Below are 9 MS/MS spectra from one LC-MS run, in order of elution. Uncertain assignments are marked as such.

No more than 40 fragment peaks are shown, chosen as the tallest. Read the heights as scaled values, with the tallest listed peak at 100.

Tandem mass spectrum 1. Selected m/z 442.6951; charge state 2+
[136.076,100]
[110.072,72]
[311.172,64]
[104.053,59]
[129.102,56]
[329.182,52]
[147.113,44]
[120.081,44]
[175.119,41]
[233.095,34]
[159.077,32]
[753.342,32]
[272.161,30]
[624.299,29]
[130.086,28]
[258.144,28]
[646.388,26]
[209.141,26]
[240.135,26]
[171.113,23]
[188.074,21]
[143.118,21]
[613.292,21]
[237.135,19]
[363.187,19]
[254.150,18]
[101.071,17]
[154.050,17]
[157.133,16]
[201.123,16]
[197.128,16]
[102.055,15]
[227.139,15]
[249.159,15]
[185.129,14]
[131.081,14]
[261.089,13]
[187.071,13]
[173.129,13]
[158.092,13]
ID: MENFSEK, 0.95
Explained intensity: 34%
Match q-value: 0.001
Identified fragments: immonium E (102.06); immonium M (104.05); immonium F (120.08); y1-H2O (129.10); y1-NH3 (130.09); y1 (147.11); a2 (233.10); y2-H2O (258.14); b2 (261.09); y3 (363.19); y5 (624.30); y6 (753.34)

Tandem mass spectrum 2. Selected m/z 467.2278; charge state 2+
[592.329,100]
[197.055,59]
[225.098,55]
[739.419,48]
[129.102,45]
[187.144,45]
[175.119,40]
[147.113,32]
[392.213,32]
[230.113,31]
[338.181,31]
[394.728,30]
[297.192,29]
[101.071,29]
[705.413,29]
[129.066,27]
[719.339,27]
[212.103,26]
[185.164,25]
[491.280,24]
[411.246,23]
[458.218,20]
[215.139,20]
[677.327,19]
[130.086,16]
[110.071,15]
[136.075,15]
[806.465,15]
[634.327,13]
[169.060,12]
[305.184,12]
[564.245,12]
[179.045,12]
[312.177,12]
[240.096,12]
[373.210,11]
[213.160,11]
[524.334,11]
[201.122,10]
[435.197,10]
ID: QQLEMER, 0.90
Explained intensity: 14%
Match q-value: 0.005
Identified fragments: a1 (101.07); y1 (175.12); b2-NH3 (240.10); y3 (435.20); prec-H2O(2+) (458.22); y4 (564.25); y5 (677.33)

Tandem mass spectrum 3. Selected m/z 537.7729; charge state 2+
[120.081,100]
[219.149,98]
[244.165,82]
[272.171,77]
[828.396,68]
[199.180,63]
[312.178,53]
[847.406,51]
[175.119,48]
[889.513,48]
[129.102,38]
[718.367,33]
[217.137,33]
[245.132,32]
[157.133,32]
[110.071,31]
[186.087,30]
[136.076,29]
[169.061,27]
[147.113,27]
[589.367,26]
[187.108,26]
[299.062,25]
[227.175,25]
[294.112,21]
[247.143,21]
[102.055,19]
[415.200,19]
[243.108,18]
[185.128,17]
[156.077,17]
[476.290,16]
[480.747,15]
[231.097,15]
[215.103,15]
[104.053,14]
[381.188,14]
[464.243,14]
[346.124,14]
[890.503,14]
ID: FVGGSLSDHR, 0.90
Explained intensity: 31%
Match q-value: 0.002
Identified fragments: immonium H (110.07); immonium F (120.08); y1 (175.12); a2 (219.15); b2 (247.14); y2 (312.18); y8 (828.40)

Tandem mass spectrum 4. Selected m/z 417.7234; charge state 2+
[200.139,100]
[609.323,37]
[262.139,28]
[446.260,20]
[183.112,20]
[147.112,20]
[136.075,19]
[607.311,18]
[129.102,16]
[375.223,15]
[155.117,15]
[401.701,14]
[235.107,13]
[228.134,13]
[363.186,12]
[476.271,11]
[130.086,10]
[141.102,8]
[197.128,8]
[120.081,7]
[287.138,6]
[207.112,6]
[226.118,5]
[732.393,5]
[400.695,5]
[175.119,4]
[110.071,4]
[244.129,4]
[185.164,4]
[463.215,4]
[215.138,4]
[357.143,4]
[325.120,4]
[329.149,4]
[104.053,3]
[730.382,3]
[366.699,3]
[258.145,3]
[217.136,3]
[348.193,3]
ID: NLMLSEK, 0.98
Explained intensity: 42%
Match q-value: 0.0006
Identified fragments: immonium M (104.05); y1-H2O (129.10); y1-NH3 (130.09); y1 (147.11); a2 (200.14); b2 (228.13); y2-H2O (258.15); y3 (363.19); y4 (476.27); y5 (607.31)

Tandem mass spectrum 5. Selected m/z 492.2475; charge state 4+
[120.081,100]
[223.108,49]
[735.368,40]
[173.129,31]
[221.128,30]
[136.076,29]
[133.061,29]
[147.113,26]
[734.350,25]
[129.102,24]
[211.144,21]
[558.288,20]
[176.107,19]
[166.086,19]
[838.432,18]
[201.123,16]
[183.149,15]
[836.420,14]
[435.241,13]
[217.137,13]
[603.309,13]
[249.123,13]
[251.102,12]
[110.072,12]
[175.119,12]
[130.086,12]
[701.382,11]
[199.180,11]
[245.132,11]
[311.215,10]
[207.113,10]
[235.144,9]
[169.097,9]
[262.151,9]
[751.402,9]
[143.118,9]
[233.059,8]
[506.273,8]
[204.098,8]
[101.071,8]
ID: LSIQYHPDKNPDPEANK, 0.60
Identified fragments: immonium Q (101.07); immonium H (110.07); y1-H2O (129.10); y1-NH3 (130.09); immonium Y (136.08); y1 (147.11); a2 (173.13); b2 (201.12); y5 (558.29)

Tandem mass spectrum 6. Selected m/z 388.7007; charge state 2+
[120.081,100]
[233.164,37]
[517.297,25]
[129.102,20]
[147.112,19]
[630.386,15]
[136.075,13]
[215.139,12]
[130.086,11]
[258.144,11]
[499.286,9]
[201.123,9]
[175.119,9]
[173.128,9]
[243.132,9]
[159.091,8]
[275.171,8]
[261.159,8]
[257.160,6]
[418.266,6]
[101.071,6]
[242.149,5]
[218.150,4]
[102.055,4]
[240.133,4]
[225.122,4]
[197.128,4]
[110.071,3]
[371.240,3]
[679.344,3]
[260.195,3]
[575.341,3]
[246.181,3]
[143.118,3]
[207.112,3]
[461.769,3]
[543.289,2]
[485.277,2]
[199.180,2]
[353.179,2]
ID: DGWSLAK, 0.90
Explained intensity: 19%
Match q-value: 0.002
Identified fragments: y1-H2O (129.10); y1-NH3 (130.09); y1 (147.11); immonium W (159.09); y2-NH3 (201.12); y2 (218.15); y4 (418.27)

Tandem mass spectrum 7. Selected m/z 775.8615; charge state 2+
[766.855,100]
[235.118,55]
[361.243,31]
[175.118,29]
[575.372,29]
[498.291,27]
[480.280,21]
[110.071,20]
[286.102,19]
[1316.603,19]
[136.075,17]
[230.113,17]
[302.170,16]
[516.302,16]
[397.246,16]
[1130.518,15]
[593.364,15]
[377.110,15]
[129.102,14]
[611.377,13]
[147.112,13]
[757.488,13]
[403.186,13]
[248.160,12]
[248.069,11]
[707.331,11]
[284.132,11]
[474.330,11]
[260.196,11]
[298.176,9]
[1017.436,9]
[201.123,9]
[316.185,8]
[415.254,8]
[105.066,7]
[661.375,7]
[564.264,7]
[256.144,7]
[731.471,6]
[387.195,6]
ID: HPWIC[Carbamidomethyl]ENGVAPDR, 0.99
Explained intensity: 40%
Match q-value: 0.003
Identified fragments: immonium H (110.07); y1 (175.12); b2 (235.12); y3 (387.20); b3-H2O (403.19); y12(2+) (707.33); prec-H2O(2+) (766.86); y9 (1017.44); y10 (1130.52); y11 (1316.60)

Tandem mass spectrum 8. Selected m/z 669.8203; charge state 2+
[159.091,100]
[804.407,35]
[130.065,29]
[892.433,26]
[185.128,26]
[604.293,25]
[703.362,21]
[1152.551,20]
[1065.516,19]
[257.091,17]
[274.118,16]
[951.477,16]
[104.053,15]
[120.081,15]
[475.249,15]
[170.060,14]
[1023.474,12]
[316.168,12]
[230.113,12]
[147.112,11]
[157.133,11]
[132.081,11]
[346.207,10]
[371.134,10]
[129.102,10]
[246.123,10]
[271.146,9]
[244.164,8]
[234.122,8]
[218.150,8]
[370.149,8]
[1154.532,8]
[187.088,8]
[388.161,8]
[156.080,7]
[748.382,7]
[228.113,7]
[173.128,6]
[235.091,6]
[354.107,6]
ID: WSNFTVEEQAK, 0.99
Explained intensity: 57%
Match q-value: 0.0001
Identified fragments: immonium F (120.08); y1-H2O (129.10); y1 (147.11); immonium W (159.09); y2 (218.15); a2 (246.12); b2 (274.12); y3 (346.21); b3-H2O (370.15); b3-NH3 (371.13); b3 (388.16); y4 (475.25); y5 (604.29); y6 (703.36); y7 (804.41); y8 (951.48); y9 (1065.52); y10 (1152.55)

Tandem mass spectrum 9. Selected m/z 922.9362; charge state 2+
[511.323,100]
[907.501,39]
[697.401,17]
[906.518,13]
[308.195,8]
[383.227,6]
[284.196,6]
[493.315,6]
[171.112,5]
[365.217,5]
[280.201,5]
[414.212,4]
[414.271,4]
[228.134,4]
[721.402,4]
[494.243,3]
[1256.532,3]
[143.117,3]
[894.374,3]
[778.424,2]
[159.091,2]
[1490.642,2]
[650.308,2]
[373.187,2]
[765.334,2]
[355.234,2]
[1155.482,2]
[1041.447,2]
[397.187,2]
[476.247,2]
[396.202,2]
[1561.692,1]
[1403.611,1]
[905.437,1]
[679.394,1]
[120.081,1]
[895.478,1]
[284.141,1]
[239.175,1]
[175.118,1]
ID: AVIASFTNFEDSSSNQK, 0.90
Explained intensity: 14%
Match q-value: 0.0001
Identified fragments: immonium F (120.08); a2 (143.12); b2 (171.11); b3 (284.20); b4 (355.23); y4 (476.25); y6 (650.31); y7 (765.33); y8 (894.37); y9 (1041.45); y10 (1155.48); y11 (1256.53); y12 (1403.61); y13 (1490.64); y14 (1561.69)

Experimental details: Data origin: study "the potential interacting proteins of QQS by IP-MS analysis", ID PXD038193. Species: Arabidopsis thaliana. The sample: material: anthers; time: flower stage 12-15; genotype: QQS overexpression (35S:QQS-Flag); extract: anti-FLAG immunoprecipitation. enzyme=trypsin. Instrument and fragmentation method: LTQ, HCD.